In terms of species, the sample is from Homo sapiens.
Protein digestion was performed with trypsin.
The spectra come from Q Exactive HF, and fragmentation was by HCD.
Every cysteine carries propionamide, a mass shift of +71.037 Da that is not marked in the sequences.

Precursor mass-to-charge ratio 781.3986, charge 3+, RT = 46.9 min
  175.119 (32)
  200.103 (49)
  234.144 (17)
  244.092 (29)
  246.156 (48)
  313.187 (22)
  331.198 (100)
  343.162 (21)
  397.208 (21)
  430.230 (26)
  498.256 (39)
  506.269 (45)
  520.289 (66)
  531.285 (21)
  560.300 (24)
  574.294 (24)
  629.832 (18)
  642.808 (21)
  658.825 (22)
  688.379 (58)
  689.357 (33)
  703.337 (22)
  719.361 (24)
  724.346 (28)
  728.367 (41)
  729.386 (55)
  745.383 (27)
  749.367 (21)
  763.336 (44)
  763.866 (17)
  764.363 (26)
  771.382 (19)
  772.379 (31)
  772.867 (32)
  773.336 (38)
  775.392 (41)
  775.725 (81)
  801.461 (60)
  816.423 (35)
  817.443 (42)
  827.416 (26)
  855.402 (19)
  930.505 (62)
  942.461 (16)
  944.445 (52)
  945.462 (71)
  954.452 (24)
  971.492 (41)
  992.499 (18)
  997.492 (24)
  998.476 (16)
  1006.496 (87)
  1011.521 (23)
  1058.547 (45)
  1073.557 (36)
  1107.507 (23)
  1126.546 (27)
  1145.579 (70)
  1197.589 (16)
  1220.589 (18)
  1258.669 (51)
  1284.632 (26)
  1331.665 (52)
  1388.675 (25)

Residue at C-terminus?
Lysine (K)

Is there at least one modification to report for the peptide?
No, none.

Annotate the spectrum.
234.144 -> y_2, 331.198 -> y_3, 560.300 -> y_6, 689.357 -> y_7, 817.443 -> y_8, 1011.521 -> y_10, 506.269 -> y_10²⁺, 1126.546 -> y_11, 1197.589 -> y_12, 1284.632 -> y_13, 642.808 -> y_13²⁺, 520.289 -> b_4, 688.379 -> b_6, 801.461 -> b_7, 930.505 -> b_8, 1058.547 -> b_9, 1145.579 -> b_10, 1331.665 -> b_12, 1388.675 -> b_13, 827.416 -> b_15²⁺, 942.461 -> b_17²⁺, 1006.496 -> b_19²⁺, 313.187 -> y_3-H2O, 997.492 -> b_19-H2O²⁺, 775.392 -> p-H2O³⁺, 775.725 -> p-NH3³⁺, 244.092 -> int(ADG)

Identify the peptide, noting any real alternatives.
RTYVPALEQSADGHKETGAPSK
Estimated probability: 0.99

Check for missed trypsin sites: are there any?
2 missed: after R1 and K15.

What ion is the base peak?
The identity of the m/z 331.198 peak is y_3: the last 3 residues (PSK), charge 1+.

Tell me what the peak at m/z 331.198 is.
Identity of m/z 331.198: y_3 - the last 3 residues (PSK), charge 1+.

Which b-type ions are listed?
b4, b6, b7, b8, b9, b10, b12, b13, b15, b17 and b19.